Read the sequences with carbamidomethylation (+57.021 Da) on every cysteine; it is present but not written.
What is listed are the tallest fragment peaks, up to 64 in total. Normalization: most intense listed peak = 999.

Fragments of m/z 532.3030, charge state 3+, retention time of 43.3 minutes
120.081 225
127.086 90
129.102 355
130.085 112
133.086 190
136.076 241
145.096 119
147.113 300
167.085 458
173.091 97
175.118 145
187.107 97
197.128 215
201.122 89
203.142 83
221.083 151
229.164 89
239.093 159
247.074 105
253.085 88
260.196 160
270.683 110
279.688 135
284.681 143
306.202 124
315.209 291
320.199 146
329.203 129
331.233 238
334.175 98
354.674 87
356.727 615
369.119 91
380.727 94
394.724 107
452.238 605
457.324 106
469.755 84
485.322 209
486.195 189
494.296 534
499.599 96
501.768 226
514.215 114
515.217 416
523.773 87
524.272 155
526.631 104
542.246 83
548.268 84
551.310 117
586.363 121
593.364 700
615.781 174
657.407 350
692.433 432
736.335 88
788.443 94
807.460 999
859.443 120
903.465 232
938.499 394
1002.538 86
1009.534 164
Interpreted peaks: 147.11 [y1 +K]; 260.20 [y2 +L]; 331.23 [y3 +A]; 494.30 [y4 +Y]; 593.36 [y5 +V]; 692.43 [y6 +V]; 807.46 [y7 +D]; 938.50 [y8 +M]; 469.76 [y8^2]; 1009.53 [y9 +A]; 485.32 [b4]; 586.36 [b5 +T]; 657.41 [b6 +A]; 329.20 [b6^2]; 788.44 [b7 +M]; 394.72 [b7^2]; 903.47 [b8 +D]; 452.24 [b8^2]; 1002.54 [b9 +V]; 501.77 [b9^2]; 551.31 [b10^2 +V]; 129.10 [y1-H2O]; 130.09 [y1-NH3]; 284.68 [b5-H2O^2]; 320.20 [b6-H2O^2]; 457.32 [a4]; 526.63 [p-NH3^3]; 145.10 [internal-TA-CO]; 173.09 [internal-TA]; 201.12 [internal-TV]; 247.07 [internal-MD]; 334.18 [internal-VYA]; 136.08 [imm Y]
Likeliest peptide: RKTVTAMDVVYALK (0.99)
Molecular formula: C71H123N19O20S; Calculated monoisotopic mass: 1593.8912 Da; Error: -2.6 ppm; Explained intensity: 61%; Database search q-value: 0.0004; From protein: Histone H4 (H4C1, P62805); Taxon: Homo sapiens

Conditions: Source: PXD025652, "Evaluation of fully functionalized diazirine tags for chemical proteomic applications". Species sampled: Homo sapiens. Protein digestion was performed with trypsin. Tandem mass spectra were obtained on Orbitrap Fusion Lumos by means of HCD fragmentation.